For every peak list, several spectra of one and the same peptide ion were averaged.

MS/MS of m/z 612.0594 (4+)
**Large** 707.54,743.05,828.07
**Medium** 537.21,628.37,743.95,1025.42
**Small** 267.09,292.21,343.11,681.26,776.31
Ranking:
1) PGSEPDPLPAAEGSLFHDRPTVR - about even, 60%
2) none of these - about even, 40%
Marked peaks:
ion	m/z
b6 2+	292.21
a4	343.11
y5	628.37
y12 2+	707.54
y13 2+	743.05
b8-NH3	776.31

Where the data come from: Sample source (organism): Zea mays. Fragmented by HCD. Low-resolution MS/MS; allow 0.5 m/z on fragment masses.